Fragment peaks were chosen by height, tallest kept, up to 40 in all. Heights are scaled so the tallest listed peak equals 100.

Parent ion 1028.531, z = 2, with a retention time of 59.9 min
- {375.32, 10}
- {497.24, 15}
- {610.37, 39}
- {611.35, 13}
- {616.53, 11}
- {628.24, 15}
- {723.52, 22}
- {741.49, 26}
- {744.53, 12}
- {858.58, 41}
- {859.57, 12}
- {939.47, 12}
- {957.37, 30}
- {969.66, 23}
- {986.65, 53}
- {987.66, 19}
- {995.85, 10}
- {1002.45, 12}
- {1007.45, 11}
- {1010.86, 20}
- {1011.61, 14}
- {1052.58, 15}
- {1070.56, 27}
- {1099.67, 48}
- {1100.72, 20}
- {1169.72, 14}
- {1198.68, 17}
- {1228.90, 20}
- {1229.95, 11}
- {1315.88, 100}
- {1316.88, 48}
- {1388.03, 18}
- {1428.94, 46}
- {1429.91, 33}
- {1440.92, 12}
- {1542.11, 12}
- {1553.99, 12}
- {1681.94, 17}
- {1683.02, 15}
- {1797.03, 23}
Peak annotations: 375.32 = y3, 616.53 = y5, 744.53 = y6, 858.58 = y7, 986.65 = y8, 1099.67 = y9, 1228.90 = y10, 1315.88 = y11, 1428.94 = y12, 1542.11 = y13, 628.24 = b6, 741.49 = b7, 957.37 = b9, 1070.56 = b10, 1198.68 = b11, 1440.92 = b13, 1553.99 = b14, 1681.94 = b15, 1797.03 = b16, 969.66 = y8-NH3, 497.24 = b5-H2O, 610.37 = b6-H2O, 723.52 = b7-H2O, 939.47 = b9-H2O, 1052.58 = b10-H2O, 859.57 = y7 isotope, 987.66 = y8 isotope, 1100.72 = y9 isotope, 1229.95 = y10 isotope, 1316.88 = y11 isotope, 1429.91 = y12 isotope, 1683.02 = b15 isotope
Sequence: EGAEQIISEIQNQLQN(deam)LK - 80% / EGAEQIISEIQNQLQ(deam)NLK - 15%

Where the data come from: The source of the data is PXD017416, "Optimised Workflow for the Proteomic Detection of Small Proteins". This sample is of Bacillus subtilis subsp. subtilis str. 168 origin. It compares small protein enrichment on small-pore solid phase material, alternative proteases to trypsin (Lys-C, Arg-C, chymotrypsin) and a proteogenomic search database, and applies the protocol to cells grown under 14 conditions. Sample details: strain: 168 trp+; material: cells (intracellular proteins); extract: Lys-C digest; method: LTQ Orbitrap Elite, CID. Enzyme used for proteolysis: trypsin. Fragmentation was done with CID. Fragment m/z values are accurate only to about 0.5.